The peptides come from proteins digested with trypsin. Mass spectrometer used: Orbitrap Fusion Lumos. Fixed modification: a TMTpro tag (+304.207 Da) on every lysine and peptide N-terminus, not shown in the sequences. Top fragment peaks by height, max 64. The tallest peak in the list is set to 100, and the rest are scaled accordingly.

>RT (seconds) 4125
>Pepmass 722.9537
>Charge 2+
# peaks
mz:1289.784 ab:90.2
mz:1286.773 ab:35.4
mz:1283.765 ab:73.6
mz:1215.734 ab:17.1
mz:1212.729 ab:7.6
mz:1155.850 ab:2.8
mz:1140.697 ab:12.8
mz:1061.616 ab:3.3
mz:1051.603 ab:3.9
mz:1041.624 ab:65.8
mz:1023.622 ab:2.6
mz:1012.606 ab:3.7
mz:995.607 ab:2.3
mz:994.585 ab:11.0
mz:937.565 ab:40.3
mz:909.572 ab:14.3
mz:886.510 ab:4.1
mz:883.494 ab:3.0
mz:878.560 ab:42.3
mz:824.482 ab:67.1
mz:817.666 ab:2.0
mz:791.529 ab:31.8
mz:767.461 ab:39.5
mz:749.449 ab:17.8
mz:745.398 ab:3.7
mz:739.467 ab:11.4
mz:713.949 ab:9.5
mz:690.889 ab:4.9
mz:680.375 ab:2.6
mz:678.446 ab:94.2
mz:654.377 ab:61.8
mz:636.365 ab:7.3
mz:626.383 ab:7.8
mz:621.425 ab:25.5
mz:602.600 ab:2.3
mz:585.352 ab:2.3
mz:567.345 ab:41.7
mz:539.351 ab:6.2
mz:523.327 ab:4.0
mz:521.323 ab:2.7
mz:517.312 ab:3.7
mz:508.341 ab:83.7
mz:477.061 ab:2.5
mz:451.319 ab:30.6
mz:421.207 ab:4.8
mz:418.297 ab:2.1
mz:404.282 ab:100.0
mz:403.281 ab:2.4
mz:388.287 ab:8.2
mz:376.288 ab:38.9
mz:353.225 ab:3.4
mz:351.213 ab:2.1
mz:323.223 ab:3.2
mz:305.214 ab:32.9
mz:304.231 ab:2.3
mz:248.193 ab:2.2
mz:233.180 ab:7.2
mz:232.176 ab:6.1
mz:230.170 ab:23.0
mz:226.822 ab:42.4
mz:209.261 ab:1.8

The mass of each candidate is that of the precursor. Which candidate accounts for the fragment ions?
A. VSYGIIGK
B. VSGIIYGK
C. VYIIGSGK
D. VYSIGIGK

D
How many b and y ions does each candidate match? 11 for A, 7 for B, 9 for C and 14 for D.

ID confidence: 99%
Annotated peaks: 404.28 -> b1 | 678.45 -> y4 | 508.34 -> y2 | 824.48 -> b5 | 1041.62 -> y7 | 654.38 -> b3 | 878.56 -> y6 | 567.35 -> b2 | 937.57 -> b6 | 767.46 -> b4 | 376.29 -> a1 | 305.21 -> whole tag | 791.53 -> y5 | 451.32 -> y1 | 621.43 -> y3 | 749.45 -> b4-18 | 909.57 -> a6 | 739.47 -> a4 | 994.59 -> b7 | 713.95 -> precursor-18^2 | 626.38 -> a3 | 636.37 -> b3-18 | 539.35 -> a2 | 421.21 -> internal YSIG | 1023.62 -> y7-18